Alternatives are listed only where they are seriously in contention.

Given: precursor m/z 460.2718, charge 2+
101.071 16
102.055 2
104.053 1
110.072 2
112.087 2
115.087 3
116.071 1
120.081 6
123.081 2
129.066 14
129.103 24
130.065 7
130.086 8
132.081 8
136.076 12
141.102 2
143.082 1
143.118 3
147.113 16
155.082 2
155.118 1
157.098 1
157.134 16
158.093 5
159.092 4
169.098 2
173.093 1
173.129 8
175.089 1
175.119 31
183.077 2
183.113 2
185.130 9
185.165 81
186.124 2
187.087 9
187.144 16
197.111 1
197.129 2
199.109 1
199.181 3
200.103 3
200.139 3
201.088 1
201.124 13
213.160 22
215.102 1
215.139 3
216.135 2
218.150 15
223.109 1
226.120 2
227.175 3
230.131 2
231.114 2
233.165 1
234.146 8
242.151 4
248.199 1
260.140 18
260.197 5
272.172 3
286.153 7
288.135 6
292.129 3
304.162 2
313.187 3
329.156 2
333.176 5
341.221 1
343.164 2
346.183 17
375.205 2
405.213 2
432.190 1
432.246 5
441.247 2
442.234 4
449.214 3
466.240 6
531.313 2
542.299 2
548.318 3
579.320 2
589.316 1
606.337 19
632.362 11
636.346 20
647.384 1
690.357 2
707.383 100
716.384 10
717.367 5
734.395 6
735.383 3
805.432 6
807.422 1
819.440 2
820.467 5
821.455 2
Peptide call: VIAGLYQR
Probability: 99%
Alternatives: none found
Elemental formula: C42H70N12O11 | Calculated mass: 918.5287 Da | Precursor mass error: +0.4 ppm | Cleavages seen: 6 of 7 | From protein: DNA-dependent protein kinase catalytic subunit (PRKDC, P78527)
Annotation: 175.119 [y1], 466.240 [y3], 579.320 [y4], 636.346 [y5], 707.383 [y6], 820.467 [y7], 213.160 [b2], 341.221 [b4], 158.093 [y1-NH3], 286.153 [y2-NH3], 449.214 [y3-NH3], 690.357 [y6-NH3], 185.165 [a2], 129.066 [AG internal], 157.134 [IA-CO internal], 185.130 [IA internal], 242.151 [IAG internal], 292.129 [YQ internal], 405.213 [LYQ internal], 101.071 [imm. Q], 112.087 [imm. R-NH3], 136.076 [imm. Y]

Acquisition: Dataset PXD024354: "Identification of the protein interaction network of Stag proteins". Organism: Homo sapiens. Recorded for this sample: strain: HCT116 RAD21-mAID-mClover OsTIR1; material: chromatin-bound protein immunoprecipitate. Protein digestion was performed with trypsin. Acquisition instrument: Q Exactive. Fragment m/z values are singly charged equivalents where a charge could be assigned, and as recorded otherwise.